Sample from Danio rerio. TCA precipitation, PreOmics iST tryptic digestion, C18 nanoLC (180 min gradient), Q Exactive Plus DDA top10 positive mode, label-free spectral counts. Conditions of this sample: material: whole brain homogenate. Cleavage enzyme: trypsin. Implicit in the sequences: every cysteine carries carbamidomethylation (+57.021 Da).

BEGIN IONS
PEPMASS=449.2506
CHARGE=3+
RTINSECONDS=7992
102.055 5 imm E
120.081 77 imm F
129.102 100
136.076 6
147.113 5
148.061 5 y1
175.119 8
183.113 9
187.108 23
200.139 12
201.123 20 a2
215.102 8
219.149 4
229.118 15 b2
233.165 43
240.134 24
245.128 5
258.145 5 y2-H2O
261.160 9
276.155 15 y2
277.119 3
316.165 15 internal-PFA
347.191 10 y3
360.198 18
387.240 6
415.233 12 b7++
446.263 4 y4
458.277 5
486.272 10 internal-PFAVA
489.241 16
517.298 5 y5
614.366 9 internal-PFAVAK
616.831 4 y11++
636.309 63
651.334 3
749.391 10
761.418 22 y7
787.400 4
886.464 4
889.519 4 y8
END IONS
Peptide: IDVEKPFAVAKE - 0.99
Chemical formula: C62H100N14O19 | Mass error: +0.8 ppm | Matched intensity: 38% | Cleavages seen: 9 of 11 | Protein match: Peptidyl-prolyl cis-trans isomerase (ppib, Q6PBW4) | Residues: 205-216 | Taxon: Danio rerio